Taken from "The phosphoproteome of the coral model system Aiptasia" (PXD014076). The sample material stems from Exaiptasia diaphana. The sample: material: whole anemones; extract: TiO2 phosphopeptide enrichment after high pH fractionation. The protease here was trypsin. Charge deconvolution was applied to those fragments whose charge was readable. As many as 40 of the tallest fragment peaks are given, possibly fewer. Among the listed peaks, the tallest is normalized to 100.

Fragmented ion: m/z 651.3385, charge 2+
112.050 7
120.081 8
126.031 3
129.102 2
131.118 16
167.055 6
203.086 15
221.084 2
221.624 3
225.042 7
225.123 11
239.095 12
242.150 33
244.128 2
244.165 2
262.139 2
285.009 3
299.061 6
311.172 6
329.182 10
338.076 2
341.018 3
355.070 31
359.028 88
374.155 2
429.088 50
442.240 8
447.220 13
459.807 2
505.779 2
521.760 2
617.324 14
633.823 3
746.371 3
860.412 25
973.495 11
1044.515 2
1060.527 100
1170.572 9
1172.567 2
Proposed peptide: LQSLNEGLGQDK
Est. probability: 99%
Modified residues: none
Formula: C54H92N16O21
Matched intensity: 46%
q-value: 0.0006
Source protein: Rootletin-like coiled-coil domain-containing protein (A0A913X998)
Species: Exaiptasia diaphana
Observed mass: 1300.662 Da
Fragment assignments:
129.102	y1-H2O
225.123	b2-NH3
242.150	b2
244.128	y2-H2O
262.139	y2
311.172	b3-H2O
329.182	b3
447.220	y4
521.760	y10-H2O²⁺
617.324	y6
746.371	y7
860.412	y8
973.495	y9
1060.527	y10
1170.572	y11-H2O